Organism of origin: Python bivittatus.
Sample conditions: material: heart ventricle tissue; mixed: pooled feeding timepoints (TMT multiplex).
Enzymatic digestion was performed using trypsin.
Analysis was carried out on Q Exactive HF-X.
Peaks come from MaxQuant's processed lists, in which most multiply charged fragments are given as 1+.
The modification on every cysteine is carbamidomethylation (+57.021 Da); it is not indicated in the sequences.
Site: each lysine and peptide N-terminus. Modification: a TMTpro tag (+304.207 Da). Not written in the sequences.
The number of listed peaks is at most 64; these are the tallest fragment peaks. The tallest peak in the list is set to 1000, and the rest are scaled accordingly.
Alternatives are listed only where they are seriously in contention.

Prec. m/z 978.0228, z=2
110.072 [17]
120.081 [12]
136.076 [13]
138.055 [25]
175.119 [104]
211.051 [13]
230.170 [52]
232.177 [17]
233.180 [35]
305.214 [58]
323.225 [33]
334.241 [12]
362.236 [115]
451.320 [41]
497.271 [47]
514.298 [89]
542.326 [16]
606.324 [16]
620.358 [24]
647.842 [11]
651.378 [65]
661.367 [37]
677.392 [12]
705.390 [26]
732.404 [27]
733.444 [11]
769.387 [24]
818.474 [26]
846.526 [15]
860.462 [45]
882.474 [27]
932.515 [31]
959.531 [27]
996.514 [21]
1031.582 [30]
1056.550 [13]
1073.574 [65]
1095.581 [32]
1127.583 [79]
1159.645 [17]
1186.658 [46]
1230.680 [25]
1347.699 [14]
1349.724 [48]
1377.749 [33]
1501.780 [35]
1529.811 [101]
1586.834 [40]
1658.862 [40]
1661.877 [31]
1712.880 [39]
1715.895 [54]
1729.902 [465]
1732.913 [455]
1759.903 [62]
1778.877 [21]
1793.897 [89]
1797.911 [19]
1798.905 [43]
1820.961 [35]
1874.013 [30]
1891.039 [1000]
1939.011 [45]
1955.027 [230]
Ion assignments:
y1: 175.119
y4: 514.298
y5: 661.367
y6: 732.404
y7: 860.462
y8: 959.531
y9: 1073.574
y10: 1186.658
y11: 1349.724
b1: 362.236
b3: 606.324
b4: 769.387
b5: 882.474
b6: 996.514
b7: 1095.581
y4-NH3: 497.271
y9-NH3: 1056.550
y13-CH4SO: 1529.811
b3-CH4SO: 542.326
b4-CH4SO: 705.390
b5-CH4SO: 818.474
b6-CH4SO: 932.515
b7-CH4SO: 1031.582
b8-CH4SO: 1159.645
b9-CH4SO: 1230.680
b10-CH4SO: 1377.749
a1: 334.241
precursor: 1955.027
Imm-F: 120.081
Imm-Y: 136.076
whole tag: 305.214
Proposed sequence: GPM[Oxidation]YLNVQAFPLER - 99%
Mods: oxidation on M3 | Calculated monoisotopic mass: 1954.0307 Da | Precursor mass error: +0.2 ppm | Share of listed intensity explained: 32% | Backbone bonds with an ion: 10 of 13 | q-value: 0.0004 | Source protein: von Willebrand factor A domain-containing protein 8 (VWA8, A0A9F2NQF7) | Measured neutral mass: 1954.031 Da | Order taken from the database: P2-M3, P11-E13